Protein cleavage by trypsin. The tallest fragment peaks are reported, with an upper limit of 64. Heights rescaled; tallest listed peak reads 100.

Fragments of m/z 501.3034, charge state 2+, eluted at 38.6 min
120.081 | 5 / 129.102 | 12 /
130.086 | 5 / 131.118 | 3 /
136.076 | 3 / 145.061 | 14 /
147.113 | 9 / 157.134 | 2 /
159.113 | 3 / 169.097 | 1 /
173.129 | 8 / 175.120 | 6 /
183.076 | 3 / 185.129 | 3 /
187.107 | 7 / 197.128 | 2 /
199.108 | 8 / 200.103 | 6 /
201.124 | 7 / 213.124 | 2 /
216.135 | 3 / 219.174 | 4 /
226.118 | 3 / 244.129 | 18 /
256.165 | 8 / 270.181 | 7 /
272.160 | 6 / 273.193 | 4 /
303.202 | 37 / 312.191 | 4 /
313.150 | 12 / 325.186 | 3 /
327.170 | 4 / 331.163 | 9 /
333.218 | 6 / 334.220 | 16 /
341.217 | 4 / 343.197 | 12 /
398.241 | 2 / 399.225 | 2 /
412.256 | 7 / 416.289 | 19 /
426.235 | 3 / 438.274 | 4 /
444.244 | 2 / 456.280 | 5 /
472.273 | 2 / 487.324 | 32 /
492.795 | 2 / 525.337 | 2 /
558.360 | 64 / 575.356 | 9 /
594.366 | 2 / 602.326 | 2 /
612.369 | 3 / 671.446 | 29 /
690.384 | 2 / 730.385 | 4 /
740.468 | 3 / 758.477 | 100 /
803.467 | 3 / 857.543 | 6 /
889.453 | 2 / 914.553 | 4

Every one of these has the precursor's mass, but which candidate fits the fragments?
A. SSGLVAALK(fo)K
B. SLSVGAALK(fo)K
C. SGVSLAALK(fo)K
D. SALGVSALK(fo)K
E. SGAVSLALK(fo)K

C - SGVSLAALK(fo)K. Matched fragment ions of the b and y series: 7 for A, 8 for B, 12 for C, 6 for D and 7 for E.

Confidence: strong
Fragment assignments:
129.102 y_1-H2O
130.086 y_1-NH3
145.061 b_2
147.113 y_1
157.134 int. LA-CO
159.113 int. VS-CO
169.097 int. VS-H2O
173.129 int. SL-CO
185.129 int. LA
187.107 int. VS
201.124 int. SL
216.135 a_3
226.118 b_3-H2O
244.129 b_3
256.165 int. LAA
270.181 int. LK(fo)
272.160 int. SLA
303.202 y_2
313.150 b_4-H2O
331.163 b_4
341.217 int. ALK(fo)
343.197 int. SLAA
412.256 int. AALK(fo)
416.289 y_3
426.235 b_5-H2O
444.244 b_5
487.324 y_4
558.360 y_5
671.446 y_6
740.468 y_7-H2O
758.477 y_7
857.543 y_8